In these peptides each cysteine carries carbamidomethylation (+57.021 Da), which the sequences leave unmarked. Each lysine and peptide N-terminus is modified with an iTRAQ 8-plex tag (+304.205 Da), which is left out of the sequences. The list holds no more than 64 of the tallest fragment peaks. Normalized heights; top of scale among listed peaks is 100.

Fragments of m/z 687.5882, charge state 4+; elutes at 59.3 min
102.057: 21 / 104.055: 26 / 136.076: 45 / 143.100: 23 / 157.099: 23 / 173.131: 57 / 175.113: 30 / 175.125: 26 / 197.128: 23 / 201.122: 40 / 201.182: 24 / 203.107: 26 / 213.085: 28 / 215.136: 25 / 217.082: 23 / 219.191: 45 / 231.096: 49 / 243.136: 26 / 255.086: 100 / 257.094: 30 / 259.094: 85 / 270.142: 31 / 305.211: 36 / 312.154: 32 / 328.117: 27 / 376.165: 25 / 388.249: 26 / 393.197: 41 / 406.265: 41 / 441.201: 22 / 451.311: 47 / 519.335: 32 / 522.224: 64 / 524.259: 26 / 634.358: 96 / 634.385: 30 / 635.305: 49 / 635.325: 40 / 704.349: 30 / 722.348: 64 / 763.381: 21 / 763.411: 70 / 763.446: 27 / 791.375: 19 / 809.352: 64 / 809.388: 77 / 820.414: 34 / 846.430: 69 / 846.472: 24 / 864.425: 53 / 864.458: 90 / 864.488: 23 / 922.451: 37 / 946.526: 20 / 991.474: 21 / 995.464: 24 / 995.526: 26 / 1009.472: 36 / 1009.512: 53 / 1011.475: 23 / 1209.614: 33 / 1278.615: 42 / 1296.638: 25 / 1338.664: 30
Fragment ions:
393.197 y3
522.224 y4
635.325 y5
722.348 y6
809.388 y7
922.451 y8
1009.512 y9
1209.614 y11
1338.664 y12
406.265 b1
519.335 b2
763.411 b4
864.458 b5
1296.638 b9
376.165 y3-NH3
704.349 y6-H2O
791.375 y7-H2O
991.474 y9-H2O
1278.615 b9-H2O
102.057 imm. E
104.055 imm. M
305.211 cleaved tag
Candidates, best first:
- TLDETMATEIESLSLSSLESMR - secure
PTMs: only the fixed ones | Elemental formula: C107[13C]7H195N28[15N]O44S2 | Theoretical neutral mass: 2746.3559 Da | Mass error: -11.7 ppm | Intensity explained: 37% | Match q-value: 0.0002 | Order taken from the database: D3-E4, M6-E9, S12-L13, S20-R22

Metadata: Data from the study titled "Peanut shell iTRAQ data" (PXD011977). The biological material was derived from Arachis hypogaea. The protein sample was treated with trypsin for digestion. Spectrometer: TripleTOF 5600.